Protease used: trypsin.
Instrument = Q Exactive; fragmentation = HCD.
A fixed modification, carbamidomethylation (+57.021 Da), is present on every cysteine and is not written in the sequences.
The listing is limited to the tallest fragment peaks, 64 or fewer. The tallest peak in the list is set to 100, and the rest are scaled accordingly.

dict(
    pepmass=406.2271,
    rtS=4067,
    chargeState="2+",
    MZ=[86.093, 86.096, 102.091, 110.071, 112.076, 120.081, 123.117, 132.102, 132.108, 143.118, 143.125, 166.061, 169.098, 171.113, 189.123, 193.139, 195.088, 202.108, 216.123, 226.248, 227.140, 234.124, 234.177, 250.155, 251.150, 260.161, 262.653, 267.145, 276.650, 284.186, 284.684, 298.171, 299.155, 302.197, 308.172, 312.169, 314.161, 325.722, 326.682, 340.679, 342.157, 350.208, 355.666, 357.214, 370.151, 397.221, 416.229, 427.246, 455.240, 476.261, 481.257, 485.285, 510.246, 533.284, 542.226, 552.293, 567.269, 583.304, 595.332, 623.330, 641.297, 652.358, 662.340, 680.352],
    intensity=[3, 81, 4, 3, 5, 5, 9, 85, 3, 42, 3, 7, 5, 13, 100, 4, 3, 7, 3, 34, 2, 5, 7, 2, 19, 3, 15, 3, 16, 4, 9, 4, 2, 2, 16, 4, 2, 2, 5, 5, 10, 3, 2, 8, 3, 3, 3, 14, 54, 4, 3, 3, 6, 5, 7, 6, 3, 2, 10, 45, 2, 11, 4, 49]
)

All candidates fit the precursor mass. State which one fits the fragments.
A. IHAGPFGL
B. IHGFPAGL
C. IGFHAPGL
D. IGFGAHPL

Candidate B.

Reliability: confident
Fragment assignments:
y(2): 189.123
y(1): 132.102
L/I immonium: 86.096
b(4): 455.240
b(7): 680.352
b(6): 623.330
b(2): 251.150
b(5)^2: 276.650
b(3): 308.172
a(4): 427.246
y(2)-H2O: 171.113
a(7): 652.358
int. HGF: 342.157
a(6): 595.332
y(4): 357.214
b(5): 552.293
b(7)^2: 340.679
F immonium: 120.081
int. PA: 169.098
b(7)-H2O: 662.340
b(6)^2: 312.169
p-H2O^2: 397.221
H immonium: 110.071
int. HG: 195.088
y(3): 260.161